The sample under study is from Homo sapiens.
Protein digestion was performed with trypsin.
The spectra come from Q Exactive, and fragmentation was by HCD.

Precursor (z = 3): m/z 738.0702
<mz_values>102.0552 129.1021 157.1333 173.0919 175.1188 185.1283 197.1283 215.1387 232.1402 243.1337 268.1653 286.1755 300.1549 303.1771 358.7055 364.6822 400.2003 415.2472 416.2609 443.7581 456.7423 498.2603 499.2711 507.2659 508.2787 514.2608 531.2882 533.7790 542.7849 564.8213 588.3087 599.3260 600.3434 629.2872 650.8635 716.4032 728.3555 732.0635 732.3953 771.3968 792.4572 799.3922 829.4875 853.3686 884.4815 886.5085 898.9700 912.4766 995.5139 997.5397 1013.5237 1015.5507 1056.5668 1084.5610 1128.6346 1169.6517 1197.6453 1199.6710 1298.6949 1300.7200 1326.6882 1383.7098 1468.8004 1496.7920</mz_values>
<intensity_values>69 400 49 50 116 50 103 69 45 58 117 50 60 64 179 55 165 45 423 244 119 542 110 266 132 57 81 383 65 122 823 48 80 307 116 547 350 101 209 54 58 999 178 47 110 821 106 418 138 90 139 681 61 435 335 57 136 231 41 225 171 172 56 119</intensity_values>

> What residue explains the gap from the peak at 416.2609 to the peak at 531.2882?
It works out to 115.0273, which fits aspartate (D) (residue mass 115.0269).

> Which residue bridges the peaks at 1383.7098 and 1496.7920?
gap=113.0822; residue=leucine or isoleucine (L/I); residue mass=113.0841

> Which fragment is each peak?
  175.1188 y1+
  232.1402 y2+
  303.1771 y3+
  416.2609 y4+
  531.2882 y5+
  588.3087 y6+
  716.4032 y7+
  358.7055 y7++
  829.4875 y8+
  415.2472 y8++
  886.5085 y9+
  443.7581 y9++
  1015.5507 y10+
  508.2787 y10++
  1128.6346 y11+
  564.8213 y11++
  1199.6710 y12+
  600.3434 y12++
  1300.7200 y13+
  650.8635 y13++
  792.4572 y16++
  514.2608 b4+
  629.2872 b5+
  728.3555 b6+
  364.6822 b6++
  799.3922 b7+
  400.2003 b7++
  912.4766 b8+
  456.7423 b8++
  1013.5237 b9+
  507.2659 b9++
  1084.5610 b10+
  542.7849 b10++
  1197.6453 b11+
  599.3260 b11++
  1326.6882 b12+
  1383.7098 b13+
  1496.7920 b14+
  898.9700 b17++
  997.5397 y10-H2O+
  499.2711 y10-H2O++
  995.5139 b9-H2O+
  498.2603 b9-H2O++
  533.7790 b10-H2O++
  771.3968 a7+
  884.4815 a8+
  1056.5668 a10+
  1169.6517 a11+
  1298.6949 a12+
  1468.8004 a14+
  732.0635 parent-H2O+++
  732.3953 parent-NH3+++
  157.1333 internal-AI-CO
  173.0919 internal-TA
  185.1283 internal-AI
  197.1283 internal-IT-H2O
  215.1387 internal-IT
  243.1337 internal-LE
  268.1653 internal-AIT-H2O
  286.1755 internal-AIT
  300.1549 internal-LEG
  102.0552 E immonium

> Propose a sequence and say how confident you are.
REVEN[Deamidated]VAITALEGLKGDLAGR
Confidence in the match: very high, 98%

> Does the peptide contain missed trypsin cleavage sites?
Missed after R1 and K15; count 2.

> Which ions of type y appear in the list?
y1, y2, y3, y4, y5, y6, y7, y8, y9, y10, y11, y12, y13 and y16.

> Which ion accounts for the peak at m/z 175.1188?
m/z 175.1188 is assigned as y1+, that is, the last residue (R), charge 1+.